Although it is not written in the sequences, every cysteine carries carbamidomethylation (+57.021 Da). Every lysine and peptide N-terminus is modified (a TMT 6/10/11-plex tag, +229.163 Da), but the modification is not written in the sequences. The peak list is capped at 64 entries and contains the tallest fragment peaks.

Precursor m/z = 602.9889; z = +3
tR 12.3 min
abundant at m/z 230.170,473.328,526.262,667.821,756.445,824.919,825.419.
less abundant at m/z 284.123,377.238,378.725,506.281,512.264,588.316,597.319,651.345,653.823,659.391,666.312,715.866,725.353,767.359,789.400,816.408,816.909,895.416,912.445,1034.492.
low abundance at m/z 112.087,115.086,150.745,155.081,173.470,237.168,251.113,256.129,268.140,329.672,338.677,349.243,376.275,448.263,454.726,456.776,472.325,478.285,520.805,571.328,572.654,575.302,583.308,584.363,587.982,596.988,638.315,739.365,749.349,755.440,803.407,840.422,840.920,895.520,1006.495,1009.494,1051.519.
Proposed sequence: FECTQRPGEPK
Confidence: firm, 99%
Mods: only the fixed ones | Chemical formula: C73[13C]8H129N19[15N]2O23S | Matched intensity: 57% | Cleavages seen: 9 of 10 | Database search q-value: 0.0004 | From protein: Uncharacterized protein (CTHT_0055120, G0SBX3) | Organism: Chaetomium thermophilum | Neutral mass: 1805.945 Da
Identified fragments:
* 376.28 = y1
* 473.33 = y2
* 237.17 = y2^2
* 659.39 = y4
* 756.45 = y5
* 378.73 = y5^2
* 456.78 = y6^2
* 520.81 = y7^2
* 571.33 = y8^2
* 651.35 = y9^2
* 715.87 = y10^2
* 377.24 = b1
* 506.28 = b2
* 666.31 = b3
* 767.36 = b4
* 895.42 = b5
* 1051.52 = b6
* 526.26 = b6^2
* 667.82 = b9^2
* 584.36 = y3-18
* 895.52 = y6-17
* 448.26 = y6-17^2
* 749.35 = b4-18
* 1034.49 = b6-17
* 349.24 = a1
* 478.29 = a2
* 638.32 = a3
* 739.37 = a4
* 596.99 = precursor-18^3
* 597.32 = precursor-17^3
* 155.08 = internal PG
* 284.12 = internal PGE
* 112.09 = imm R-17
* 230.17 = tag ion

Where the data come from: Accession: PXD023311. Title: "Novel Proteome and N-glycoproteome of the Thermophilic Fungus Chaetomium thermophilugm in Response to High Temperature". Taxon: Thermochaetoides thermophila. Recorded for this sample: strain: CGMCC 3.17990; material: mycelium; medium: CCM medium; time: 3 days growth; temperature: 30, 50 and 55 °C mixed in one TMT set; fraction: 2. The peptides come from proteins digested with trypsin. Instrument = Q Exactive Plus; fragmentation = HCD.